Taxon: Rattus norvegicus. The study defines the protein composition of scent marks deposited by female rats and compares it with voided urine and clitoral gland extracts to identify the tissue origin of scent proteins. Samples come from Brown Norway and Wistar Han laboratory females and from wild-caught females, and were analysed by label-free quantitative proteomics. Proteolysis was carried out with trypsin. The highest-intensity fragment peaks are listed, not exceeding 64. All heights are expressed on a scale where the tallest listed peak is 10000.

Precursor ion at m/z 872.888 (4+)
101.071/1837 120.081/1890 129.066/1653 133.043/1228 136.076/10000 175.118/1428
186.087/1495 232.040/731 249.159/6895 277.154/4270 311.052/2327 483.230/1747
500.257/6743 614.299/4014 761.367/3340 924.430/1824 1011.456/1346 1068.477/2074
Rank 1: IYVDAVINHMC(cam)GVGAEAGQSSTC(cam)GSYFNPNNR
Chance of being right: 90%
PTMs: carbamidomethylation on C11 and carbamidomethylation on C23 | Elemental formula: C146H222N44O50S3 | Matched intensity: 94% | Backbone bonds with an ion: 8 of 31 | Precursor neutral mass: 3487.523 Da | Order not fixed by the main ion series: I1-Y2, V3-C23, P29-N31
Assignments:
101.071/1837[immonium Q] 120.081/1890[immonium F] 129.066/1653[int GA] 133.043/1228[immonium C(cam)] 136.076/10000[immonium Y] 175.118/1428[y1]
186.087/1495[int GQ] 232.040/731[n/a] 249.159/6895[a2] 277.154/4270[b2] 311.052/2327[n/a] 483.230/1747[y4-NH3]
500.257/6743[y4] 614.299/4014[y5] 761.367/3340[y6] 924.430/1824[y7] 1011.456/1346[y8] 1068.477/2074[y9]